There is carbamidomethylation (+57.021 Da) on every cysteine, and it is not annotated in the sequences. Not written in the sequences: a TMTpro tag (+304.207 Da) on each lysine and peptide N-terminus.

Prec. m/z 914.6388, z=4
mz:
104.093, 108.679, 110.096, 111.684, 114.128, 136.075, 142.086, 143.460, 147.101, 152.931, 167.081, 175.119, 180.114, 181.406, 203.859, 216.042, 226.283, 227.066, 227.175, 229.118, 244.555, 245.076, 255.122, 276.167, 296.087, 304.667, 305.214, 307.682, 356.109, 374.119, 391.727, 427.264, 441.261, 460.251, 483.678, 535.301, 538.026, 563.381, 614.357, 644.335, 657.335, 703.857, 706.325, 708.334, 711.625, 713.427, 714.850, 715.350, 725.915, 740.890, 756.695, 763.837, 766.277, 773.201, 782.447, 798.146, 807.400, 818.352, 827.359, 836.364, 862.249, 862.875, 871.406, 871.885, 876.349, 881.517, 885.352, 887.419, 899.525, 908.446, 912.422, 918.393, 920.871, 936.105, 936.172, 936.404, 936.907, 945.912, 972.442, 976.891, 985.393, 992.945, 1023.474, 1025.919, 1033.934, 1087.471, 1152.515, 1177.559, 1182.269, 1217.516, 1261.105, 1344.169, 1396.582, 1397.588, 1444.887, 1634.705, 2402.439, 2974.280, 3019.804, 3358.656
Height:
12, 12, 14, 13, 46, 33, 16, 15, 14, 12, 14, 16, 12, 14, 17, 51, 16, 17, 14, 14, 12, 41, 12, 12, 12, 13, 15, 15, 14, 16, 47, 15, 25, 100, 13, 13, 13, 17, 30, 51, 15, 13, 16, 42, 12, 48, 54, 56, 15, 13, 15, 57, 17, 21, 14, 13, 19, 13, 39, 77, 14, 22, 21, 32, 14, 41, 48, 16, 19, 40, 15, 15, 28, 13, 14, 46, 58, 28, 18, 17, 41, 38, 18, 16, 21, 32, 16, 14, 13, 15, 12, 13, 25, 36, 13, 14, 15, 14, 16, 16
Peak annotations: imm Y = 136.075, y1 = 175.119, imm Y(ph) = 216.042, internal DE-H2O = 227.066, internal II = 227.175, internal ID = 229.118, internal DE = 245.076, y2 = 276.167, tag ion = 305.214, b3^2 = 307.682, internal DEE-H2O = 356.109, internal DEE = 374.119, b5-H3PO4^2 = 391.727, b6-H3PO4^2 = 441.261, y4 = 460.251, b3 = 614.357, y6-CH4SO = 644.335, b10-H3PO4^2 = 657.335, b10^2 = 706.325, y6 = 708.334, b4 = 713.427, b11-H3PO4^2 = 714.850, b11-H3PO4^2 isotope = 715.350, b11^2 = 763.837, b5-H3PO4 = 782.447, y7-CH4SO = 807.400, b12-H3PO4^2 = 836.364, b13-H3PO4^2 = 871.885, b12-H2O^2 = 876.349, b6-H3PO4 = 881.517, b12^2 = 885.352, y8-CH4SO = 908.446, b13^2 = 920.871, b14-H3PO4^2 = 936.404, b14-H3PO4^2 isotope = 936.907, y8 = 972.442, b14^2 = 985.393, b15-H3PO4^2 = 992.945, y9-CH4SO = 1023.474, y9 = 1087.471, y10-CH4SO = 1152.515, b8-H2O = 1177.559, y12-CH4SO = 1396.582, y12-CH4SO isotope = 1397.588
First choice: THAVS(+79.97)VSETDDY(+79.97)AEIIDEEDTYTM(+15.99)PSTR
Assignment confidence: 0.90
Also possible: THAVSVS(+79.97)ETDDY(+79.97)AEIIDEEDTYTM(+15.99)PSTR 0.10
The peaks do not settle the modification site.
Modifications: phosphorylation on S5, phosphorylation on Y12 and oxidation on M24; Formula: C141[13C]7H230N34[15N]2O65P2S; Calculated monoisotopic mass: 3654.5170 Da; Explained intensity: 62%; Bond coverage: 13 of 27; Protein: Focal adhesion kinase 1 (PTK2, Q05397); Precursor neutral mass: 3654.526 Da

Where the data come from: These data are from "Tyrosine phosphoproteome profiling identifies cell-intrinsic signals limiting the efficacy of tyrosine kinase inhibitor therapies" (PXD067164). The sample is from Homo sapiens. Sample conditions: material: cultured cancer cells; medium: RPMI-1640 with 10% FBS; extract: phosphotyrosine peptide immunoprecipitation then Fe-NTA enrichment. Digest: trypsin. The peptide ions were fragmented by HCD; the mass spectrometer was Orbitrap Exploris 480.